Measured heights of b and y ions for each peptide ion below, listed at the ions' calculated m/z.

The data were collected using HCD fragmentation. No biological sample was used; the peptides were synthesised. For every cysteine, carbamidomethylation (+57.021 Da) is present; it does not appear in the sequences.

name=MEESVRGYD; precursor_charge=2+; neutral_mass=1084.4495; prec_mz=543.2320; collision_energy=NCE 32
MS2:
(134.045 30) <y1>
(261.090 340) <b2>
(390.133 30) <b3>
(510.231 80) <y4>
(609.299 70) <y5>
(696.331 410) <y6>
(825.374 999) <y7>
(954.416 519) <y8>
//

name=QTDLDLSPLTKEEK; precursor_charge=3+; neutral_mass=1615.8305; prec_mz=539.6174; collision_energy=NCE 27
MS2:
(147.113 70) <y1>
(230.114 60) <b2>
(276.155 150) <y2>
(317.674 10) <y5²⁺>
(345.140 20) <b3>
(374.216 10) <y6²⁺>
(405.198 30) <y3>
(422.742 969) <y7²⁺>
(458.225 20) <b4>
(466.258 549) <y8²⁺>
(522.800 450) <y9²⁺>
(533.293 60) <y4>
(573.251 70) <b5>
(580.314 999) <y10²⁺>
(634.341 180) <y5>
(636.856 240) <y11²⁺>
(686.336 50) <b6>
(694.369 330) <y12²⁺>
(735.870 30) <b13²⁺>
(744.893 120) <y13²⁺>
(747.425 90) <y6>
(773.368 20) <b7>
(844.477 470) <y7>
(931.509 110) <y8>
(1044.594 20) <y9>
(1159.620 20) <y10>
//

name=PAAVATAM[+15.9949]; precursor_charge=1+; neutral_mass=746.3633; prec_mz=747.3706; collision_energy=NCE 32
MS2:
(166.053 260) <y1>
(169.097 280) <b2>
(237.090 250) <y2>
(240.134 999) <b3>
(339.203 609) <b4>
(410.240 490) <b5>
(511.287 130) <b6>
(582.325 190) <b7>
//

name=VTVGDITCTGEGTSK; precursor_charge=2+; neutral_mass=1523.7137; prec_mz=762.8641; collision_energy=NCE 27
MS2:
(201.123 440) <b2>
(234.145 80) <y2>
(300.192 20) <b3>
(335.193 30) <y3>
(357.213 180) <b4>
(392.214 150) <y4>
(470.706 20) <y9²⁺>
(472.240 180) <b5>
(521.257 40) <y5>
(578.278 200) <y6>
(585.324 90) <b6>
(613.272 50) <y12²⁺>
(662.806 490) <y13²⁺>
(679.326 190) <y7>
(686.372 30) <b7>
(713.330 140) <y14²⁺>
(839.356 390) <y8>
(846.403 10) <b8>
(940.404 999) <y9>
(1053.488 270) <y10>
(1133.514 10) <b11>
(1168.515 210) <y11>
(1225.536 799) <y12>
(1324.605 310) <y13>
(1425.653 30) <y14>
//

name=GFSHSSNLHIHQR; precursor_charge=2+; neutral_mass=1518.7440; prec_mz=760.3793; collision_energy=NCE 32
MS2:
(175.119 270) <y1>
(303.178 250) <y2>
(440.236 509) <y3>
(516.220 230) <b5>
(546.289 230) <y9²⁺>
(553.320 310) <y4>
(614.818 320) <y10²⁺>
(658.334 240) <y11²⁺>
(690.379 490) <y5>
(803.464 190) <y6>
(917.506 260) <y7>
(967.438 150) <b9>
(1004.538 450) <y8>
(1091.570 999) <y9>
//

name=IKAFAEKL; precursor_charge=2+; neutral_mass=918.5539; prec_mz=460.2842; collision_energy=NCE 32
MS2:
(132.102 140) <y1>
(242.186 260) <b2>
(260.197 539) <y2>
(313.223 100) <b3>
(389.239 160) <y3>
(394.737 30) <b7²⁺>
(403.742 519) <y7²⁺>
(460.277 559) <y4>
(531.329 30) <b5>
(607.345 320) <y5>
(660.372 180) <b6>
(678.382 999) <y6>
(788.466 60) <b7>
(806.477 420) <y7>
//

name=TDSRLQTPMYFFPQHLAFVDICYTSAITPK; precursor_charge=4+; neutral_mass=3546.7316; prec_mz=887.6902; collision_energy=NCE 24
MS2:
(147.113 43) <y1>
(244.166 434) <y2>
(345.213 608) <y3>
(440.742 43) <y8²⁺>
(458.297 87) <y4>
(515.753 43) <b9²⁺>
(520.758 261) <y9²⁺>
(529.334 87) <y5>
(577.300 130) <y10²⁺>
(597.285 174) <b10²⁺>
(616.366 348) <y6>
(670.819 217) <b11²⁺>
(678.668 43) <b17³⁺>
(701.358 87) <b6>
(717.414 652) <y7>
(744.353 217) <b12²⁺>
(760.714 87) <b19³⁺>
(799.056 130) <b20³⁺>
(802.405 130) <b7>
(880.477 825) <y8>
(925.438 43) <b15²⁺>
(978.131 87) <b24³⁺>
(981.980 87) <b16²⁺>
(982.501 87) <y17²⁺>
(1017.499 304) <b17²⁺>
(1030.499 87) <b9>
(1031.027 130) <y18²⁺>
(1040.508 782) <y9>
(1091.033 434) <b18²⁺>
(1102.198 87) <b28³⁺>
(1104.562 87) <y19²⁺>
(1140.567 391) <b19²⁺>
(1153.592 87) <y10>
(1178.096 43) <y20²⁺>
(1193.562 87) <b10>
(1198.081 999) <b20²⁺>
(1254.623 434) <b21²⁺>
(1268.619 130) <y11>
(1334.638 174) <b22²⁺>
(1340.630 43) <b11>
(1487.699 43) <b12>
//

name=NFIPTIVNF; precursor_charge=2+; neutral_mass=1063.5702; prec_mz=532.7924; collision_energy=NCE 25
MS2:
(166.086 999) <y1>
(262.119 539) <b2>
(280.129 569) <y2>
(375.203 609) <b3>
(686.387 310) <b6>
(690.382 500) <y6>
(785.456 450) <b7>
(899.499 160) <b8>
//

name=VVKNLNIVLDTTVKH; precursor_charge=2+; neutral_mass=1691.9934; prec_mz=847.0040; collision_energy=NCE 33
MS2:
(156.077 999) <y1>
(199.144 80) <b2>
(284.172 270) <y2>
(327.239 50) <b3>
(383.240 70) <y3>
(441.282 270) <b4>
(484.288 70) <y4>
(554.366 120) <b5>
(585.336 190) <y5>
(668.409 80) <b6>
(683.888 20) <y12²⁺>
(700.362 110) <y6>
(747.936 310) <y13²⁺>
(781.493 100) <b7>
(797.470 40) <y14²⁺>
(813.446 180) <y7>
(880.561 70) <b8>
(912.515 280) <y8>
(993.646 30) <b9>
(1025.599 110) <y9>
(1108.672 30) <b10>
(1139.642 220) <y10>
(1209.720 20) <b11>
(1252.726 120) <y11>
(1310.768 10) <b12>
(1366.769 190) <y12>
(1409.836 20) <b13>
(1494.864 60) <y13>
//

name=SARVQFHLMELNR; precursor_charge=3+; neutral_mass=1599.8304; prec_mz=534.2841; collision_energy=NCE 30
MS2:
(175.119 111) <y1>
(289.162 28) <y2>
(402.246 166) <y3>
(413.720 888) <b7²⁺>
(456.740 139) <y7²⁺>
(470.262 389) <b8²⁺>
(531.289 361) <y4>
(535.782 83) <b9²⁺>
(542.305 194) <b5>
(600.303 166) <b10²⁺>
(656.845 28) <b11²⁺>
(662.329 999) <y5>
(689.373 638) <b6>
(713.867 83) <b12²⁺>
(775.413 721) <y6>
(826.432 222) <b7>
(912.472 55) <y7>
//